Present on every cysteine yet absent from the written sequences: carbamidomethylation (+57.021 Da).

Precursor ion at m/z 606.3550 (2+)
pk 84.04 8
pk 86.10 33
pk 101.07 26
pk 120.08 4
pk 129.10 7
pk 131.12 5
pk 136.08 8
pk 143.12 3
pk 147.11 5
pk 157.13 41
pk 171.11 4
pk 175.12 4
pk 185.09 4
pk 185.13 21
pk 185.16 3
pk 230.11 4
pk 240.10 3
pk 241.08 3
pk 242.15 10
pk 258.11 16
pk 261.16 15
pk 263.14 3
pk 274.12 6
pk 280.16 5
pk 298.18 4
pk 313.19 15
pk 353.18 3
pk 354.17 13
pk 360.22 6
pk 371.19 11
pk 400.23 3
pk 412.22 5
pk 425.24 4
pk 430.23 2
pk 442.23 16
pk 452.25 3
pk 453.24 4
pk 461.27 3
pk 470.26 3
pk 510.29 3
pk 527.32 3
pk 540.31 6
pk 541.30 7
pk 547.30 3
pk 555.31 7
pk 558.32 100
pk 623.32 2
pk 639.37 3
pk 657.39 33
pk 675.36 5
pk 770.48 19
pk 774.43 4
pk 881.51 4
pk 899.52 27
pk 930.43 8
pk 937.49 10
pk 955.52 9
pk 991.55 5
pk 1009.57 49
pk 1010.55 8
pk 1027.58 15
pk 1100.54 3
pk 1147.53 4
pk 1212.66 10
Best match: ALQELVPTVNK, very high
Mods: none; Calculated mass: 1210.6921 Da; Mass error: +2.7 ppm; Share of listed intensity explained: 79%; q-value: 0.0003; Observed mass: 1210.695 Da; Order not shown by the fragments: A1-L2
Peak labels:
| m/z | ion |
|---|---|
| 84.04 | Imm-E-H2O |
| 86.10 | Imm-L/I |
| 101.07 | Imm-Q |
| 129.10 | y1-H2O |
| 147.11 | y1 |
| 157.13 | a2 |
| 185.13 | b2 |
| 230.11 | internal QE-CO |
| 240.10 | internal QE-H2O |
| 242.15 | internal LQ |
| 258.11 | internal QE |
| 261.16 | y2 |
| 280.16 | internal VPT-H2O |
| 298.18 | internal VPT |
| 313.19 | b3 |
| 353.18 | internal LQE-H2O |
| 360.22 | y3 |
| 371.19 | internal LQE |
| 412.22 | internal PTVN |
| 442.23 | b4 |
| 461.27 | y4 |
| 470.26 | internal QELV |
| 527.32 | a5 |
| 540.31 | y5-H2O |
| 541.30 | y5-NH3 |
| 555.31 | b5 |
| 558.32 | y5 |
| 657.39 | y6 |
| 770.48 | y7 |
| 881.51 | y8-H2O |
| 899.52 | y8 |
| 1009.57 | y9-H2O |
| 1010.55 | y9-NH3 |
| 1027.58 | y9 |

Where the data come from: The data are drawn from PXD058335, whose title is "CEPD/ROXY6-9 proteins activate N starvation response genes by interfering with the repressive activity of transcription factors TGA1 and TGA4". Taxonomy: Arabidopsis thaliana. Sample details: strain: Col-0; material: root; treatment: biotin 150 µM, 1 h; extract: streptavidin pull-down of biotinylated proteins. Protease used: trypsin. Measured on Q Exactive HF. Note that fragments of known charge are reported as if singly charged.